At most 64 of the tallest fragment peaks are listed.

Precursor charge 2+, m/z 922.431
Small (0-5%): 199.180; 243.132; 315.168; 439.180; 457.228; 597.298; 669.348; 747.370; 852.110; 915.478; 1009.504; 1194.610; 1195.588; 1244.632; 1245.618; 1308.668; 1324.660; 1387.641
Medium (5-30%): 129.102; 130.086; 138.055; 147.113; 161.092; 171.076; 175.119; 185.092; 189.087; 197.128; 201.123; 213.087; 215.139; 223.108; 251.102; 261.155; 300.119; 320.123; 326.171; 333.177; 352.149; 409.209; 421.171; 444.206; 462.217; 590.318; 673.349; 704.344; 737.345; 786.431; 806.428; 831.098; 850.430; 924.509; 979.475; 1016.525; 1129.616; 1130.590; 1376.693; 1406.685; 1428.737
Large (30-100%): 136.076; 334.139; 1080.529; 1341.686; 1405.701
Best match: TSYSPDLTELM[Oxidation]KEGEK
Confidence: high, 99%
Modified residues: oxidation on M11
Theoretical neutral mass: 1842.8557 Da
Cleavages seen: 12 of 15
Order not shown by the fragments: T1-S2, P5-D6, G14-E15
Labelled peaks: {"129.10": "y1-H2O+", "130.09": "y1-NH3+", "136.08": "Y immonium", "147.11": "y1+", "161.09": "a2+", "171.08": "b2-H2O+", "185.09": "int. SP", "189.09": "b2+", "197.13": "int. LT-H2O", "213.09": "int. PD", "215.14": "int. LT", "223.11": "int. SY-CO", "243.13": "int. EL", "251.10": "int. SY", "300.12": "int. SPD", "315.17": "y3-H2O+", "326.17": "int. PDL", "333.18": "y3+", "334.14": "b3-H2O+", "352.15": "b3+", "421.17": "b4-H2O+", "439.18": "b4+", "444.21": "y4-H2O+", "462.22": "y4+", "590.32": "y5+", "597.30": "y10++", "669.35": "int. PDLTEL", "673.35": "y6-CH4SO+", "737.35": "y6+", "786.43": "y7-CH4SO+", "850.43": "y7+", "915.48": "y8-CH4SO+", "979.48": "y8+", "1016.53": "y9-CH4SO+", "1080.53": "y9+", "1129.62": "y10-CH4SO+", "1244.63": "y11-CH4SO+", "1341.69": "y12-CH4SO+", "1405.70": "y12+"}

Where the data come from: Biological source: Schistosoma mansoni. Recorded for this sample: material: male posterior third (back end); time: adult, 45 days after mouse infection; sex: male. Proteins were cut into peptides with trypsin.